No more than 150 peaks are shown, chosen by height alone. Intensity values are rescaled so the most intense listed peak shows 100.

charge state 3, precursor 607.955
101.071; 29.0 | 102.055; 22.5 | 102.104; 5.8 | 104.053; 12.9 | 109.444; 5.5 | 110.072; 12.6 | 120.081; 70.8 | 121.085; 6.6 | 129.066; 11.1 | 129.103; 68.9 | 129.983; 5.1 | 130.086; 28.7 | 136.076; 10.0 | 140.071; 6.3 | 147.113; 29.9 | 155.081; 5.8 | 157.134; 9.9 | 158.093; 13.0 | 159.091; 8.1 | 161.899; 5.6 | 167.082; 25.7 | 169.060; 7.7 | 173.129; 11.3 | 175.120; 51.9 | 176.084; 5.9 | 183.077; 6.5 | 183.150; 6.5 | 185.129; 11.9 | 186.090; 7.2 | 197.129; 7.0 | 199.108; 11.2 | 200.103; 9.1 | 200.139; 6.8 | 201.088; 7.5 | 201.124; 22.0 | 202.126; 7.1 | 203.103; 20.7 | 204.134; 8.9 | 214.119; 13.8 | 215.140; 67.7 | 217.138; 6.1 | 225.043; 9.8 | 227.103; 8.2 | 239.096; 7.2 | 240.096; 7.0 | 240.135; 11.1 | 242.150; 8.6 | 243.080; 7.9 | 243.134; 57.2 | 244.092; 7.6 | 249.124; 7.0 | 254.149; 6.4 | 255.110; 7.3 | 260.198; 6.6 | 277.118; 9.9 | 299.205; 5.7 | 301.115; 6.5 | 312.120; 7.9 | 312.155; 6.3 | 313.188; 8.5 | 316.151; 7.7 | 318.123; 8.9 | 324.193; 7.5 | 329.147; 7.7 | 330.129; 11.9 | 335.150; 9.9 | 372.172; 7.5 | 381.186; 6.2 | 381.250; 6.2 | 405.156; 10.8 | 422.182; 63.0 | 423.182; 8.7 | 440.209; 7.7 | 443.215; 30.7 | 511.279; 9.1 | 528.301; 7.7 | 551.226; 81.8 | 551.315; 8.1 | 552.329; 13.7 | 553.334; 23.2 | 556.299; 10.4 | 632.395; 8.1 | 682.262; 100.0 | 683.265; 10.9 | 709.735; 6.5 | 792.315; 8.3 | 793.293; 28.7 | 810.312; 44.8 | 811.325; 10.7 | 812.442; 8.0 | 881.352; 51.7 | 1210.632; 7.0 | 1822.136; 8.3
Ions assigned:
175.120: y1 +R
335.150: y2 +C[Carbamidomethyl]
422.182: y3 +S
551.226: y4 +E
682.262: y5 +M
810.312: y6 +Q
881.352: y7 +A
243.134: b2 +LE
372.172: b3 +E
443.215: b4 +A
556.299: b5 +L
158.093: y1-NH3
318.123: y2-NH3
405.156: y3-NH3
792.315: y6-H2O
793.293: y6-NH3
215.140: a2
528.301: a5
157.134: int(AL-CO)
173.129: int(SL-CO)
183.077: int(EA-H2O)
185.129: int(AL)
200.103: int(AQ)
201.088: int(EA)
201.124: int(SL)
242.150: int(LQ)
312.120: int(EEA-H2O)
313.188: int(ALQ)
330.129: int(EEA)
101.071: Q immonium
102.055: E immonium
104.053: M immonium
202.126: int(SL) iso1
423.182: y3 iso1
683.265: y5 iso1
Matches:
1) LEEALQGSLAQMESC[Carbamidomethyl]R | 99%
Formula: C73H124N22O28S2; Calculated mass: 1820.8397 Da; Explained intensity: 56%; Order taken from the database: L1-E2, Q6-L9

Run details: Sampled organism(s): Homo sapiens. The sample: strain: HUVEC (primary human umbilical vein endothelial cells); material: endothelial cells; extract: cytoplasmic protein fraction; treatment: untreated control; method: Q Exactive, data-dependent acquisition, label-free. Digestion enzyme: trypsin. Fragmentation was carried out by HCD.